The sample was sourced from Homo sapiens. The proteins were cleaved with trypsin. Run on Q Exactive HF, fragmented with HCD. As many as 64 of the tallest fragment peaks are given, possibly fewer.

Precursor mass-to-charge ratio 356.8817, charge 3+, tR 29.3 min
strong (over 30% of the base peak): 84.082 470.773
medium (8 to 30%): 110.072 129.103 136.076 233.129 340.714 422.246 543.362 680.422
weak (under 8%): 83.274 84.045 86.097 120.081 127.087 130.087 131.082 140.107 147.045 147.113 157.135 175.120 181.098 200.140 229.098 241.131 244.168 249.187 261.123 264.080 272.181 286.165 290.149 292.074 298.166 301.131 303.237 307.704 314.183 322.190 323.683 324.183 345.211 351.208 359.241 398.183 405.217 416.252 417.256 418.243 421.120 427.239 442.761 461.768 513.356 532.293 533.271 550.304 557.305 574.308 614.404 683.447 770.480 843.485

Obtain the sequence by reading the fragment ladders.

The precursor ion at m/z 356.8817 carries charge 3+, so its neutral mass is 1067.623 Da.

The y series goes from the C-terminus, and its starting value is water plus a proton (19.018):
y1 175.120: +156.102 = R
y? 359.241: +184.121 = possibly A + L/I
y? 543.362: +184.121 = possibly A + L/I
y? 680.422: +137.060 = H
y? 843.485: +163.063 = Y
Interval from the last y ion to the full peptide (MH+): 225.15 = possibly K + P

These singly charged ions give only part of the sequence: [225.15]YH[184.121][184.121]R.

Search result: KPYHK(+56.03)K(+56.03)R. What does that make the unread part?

225.15 Da is KP, whose residues add up to 225.148.
184.121 Da is K(+56.03), whose residues add up to 184.121.
184.121 Da is K(+56.03), whose residues add up to 184.121.
Peptide mass: 1067.624 Da (calculated).

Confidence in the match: 90%
Peak assignments: 84.082: K-NH3 immonium, 110.072: H immonium, 136.076: Y immonium, 175.120: y1, 233.129: internal-PY-CO, 261.123: internal-PY, 272.181: y3++, 301.131: internal-YH, 314.183: y6+++, 322.190: internal-HK(+56.03), 340.714: y4++, 351.208: precursor-NH3+++, 359.241: y2, 398.183: internal-PYH, 422.246: y5++, 470.773: y6++, 543.362: y3, 680.422: y4, 843.485: y5